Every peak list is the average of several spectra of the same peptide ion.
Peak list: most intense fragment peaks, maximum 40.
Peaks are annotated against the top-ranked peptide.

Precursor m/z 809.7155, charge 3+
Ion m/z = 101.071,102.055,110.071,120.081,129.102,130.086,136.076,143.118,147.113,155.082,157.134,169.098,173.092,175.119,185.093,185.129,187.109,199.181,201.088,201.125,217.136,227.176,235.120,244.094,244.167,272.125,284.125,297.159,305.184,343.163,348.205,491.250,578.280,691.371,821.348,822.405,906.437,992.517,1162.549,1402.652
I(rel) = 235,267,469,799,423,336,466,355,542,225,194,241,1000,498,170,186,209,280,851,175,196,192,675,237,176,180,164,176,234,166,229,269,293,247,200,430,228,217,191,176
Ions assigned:
147.113  y1
305.184  y3
491.250  y5
578.280  y6
691.371  y7
822.405  y8
992.517  y10
201.088  b2
272.125  b3
821.348  b9
1162.549  b12
129.102  y1-H2O
130.086  y1-NH3
201.125  y2-NH3
173.092  a2
157.134  int. AI-CO
185.129  int. AI
199.181  int. IL-CO
227.176  int. IL
102.055  Imm-E
Sequence: AEAGDVANAILDGTDAVMLSGESAK with a sodium ion in place of a proton (+21.982 Da) (unlocalised) (confidence 0.90)
Taxon: Escherichia coli

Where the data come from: The analysed material came from Escherichia coli. Fragmentation used: HCD.